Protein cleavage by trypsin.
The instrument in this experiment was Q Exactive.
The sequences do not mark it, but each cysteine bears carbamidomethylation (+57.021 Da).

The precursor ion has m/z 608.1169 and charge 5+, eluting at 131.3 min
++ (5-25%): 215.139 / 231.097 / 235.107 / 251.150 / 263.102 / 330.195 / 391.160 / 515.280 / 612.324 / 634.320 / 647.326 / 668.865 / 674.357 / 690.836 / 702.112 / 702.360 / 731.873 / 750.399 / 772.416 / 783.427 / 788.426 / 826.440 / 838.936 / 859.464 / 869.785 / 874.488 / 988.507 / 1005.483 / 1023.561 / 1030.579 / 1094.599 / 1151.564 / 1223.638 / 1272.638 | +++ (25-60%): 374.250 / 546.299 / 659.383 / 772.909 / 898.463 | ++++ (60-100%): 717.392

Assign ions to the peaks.
y3 at 374.250 | y5 at 546.299 | y6 at 659.383 | y6^2+ at 330.195 | y7 at 788.426 | y8 at 859.464 | y9 at 988.507 | y10 at 1151.564 | y12^2+ at 647.326 | y21^3+ at 750.399 | y22^3+ at 783.427 | y23^3+ at 826.440 | y25^3+ at 898.463 | b2 at 215.139 | internal-TE at 231.097 | internal-AY at 235.107

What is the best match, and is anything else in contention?
ITESEEVVSREVSGIKAAYEAELGDARK [near certain, 99%]
Another precursor seems to contribute: FDQPLEASTWLKNFK (3+), giving b2 at 263.102 | b3 at 391.160 | y8 at 1023.561 | y9 at 1094.599 | y10 at 1223.638